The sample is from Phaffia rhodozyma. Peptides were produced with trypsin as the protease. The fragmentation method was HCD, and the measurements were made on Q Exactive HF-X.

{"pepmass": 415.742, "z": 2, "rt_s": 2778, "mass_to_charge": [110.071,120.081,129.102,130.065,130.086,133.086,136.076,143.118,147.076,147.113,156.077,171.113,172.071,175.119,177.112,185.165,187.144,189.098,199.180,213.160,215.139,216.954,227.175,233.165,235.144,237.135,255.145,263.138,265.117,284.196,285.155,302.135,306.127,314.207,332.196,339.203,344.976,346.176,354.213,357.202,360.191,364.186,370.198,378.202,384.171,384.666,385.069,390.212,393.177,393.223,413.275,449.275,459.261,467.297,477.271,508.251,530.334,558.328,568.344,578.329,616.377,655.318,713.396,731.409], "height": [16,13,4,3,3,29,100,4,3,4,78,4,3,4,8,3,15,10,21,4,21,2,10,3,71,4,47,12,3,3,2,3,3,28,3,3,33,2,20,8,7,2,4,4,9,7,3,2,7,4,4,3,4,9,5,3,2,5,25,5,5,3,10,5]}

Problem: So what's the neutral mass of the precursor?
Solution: A neutral mass of 829.469 Da follows from (m/z − 1.00728) × 2.

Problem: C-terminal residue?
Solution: H = histidine.

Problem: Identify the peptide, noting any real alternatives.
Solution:
1. VYTIVVH, 0.99

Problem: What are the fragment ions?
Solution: 136.076 Y immonium; 156.077 y1; 235.144 a2; 255.145 y2; 314.207 int TIV; 568.344 y5; 215.139 int TI; 354.213 y3; 110.071 H immonium; 187.144 int TI-CO; 263.138 b2; 713.396 y6-H2O; 467.297 y4; 357.202 y6-H2O++; 360.191 int YTI-H2O; 477.271 b4; 731.409 y6; 558.328 b5-H2O; 237.135 y2-H2O; 213.160 int IV; 459.261 b4-H2O; 378.202 int YTI; 413.275 int TIVV; 265.117 int YT; 449.275 a4; 185.165 int IV-CO; 346.176 b3-H2O; 364.186 b3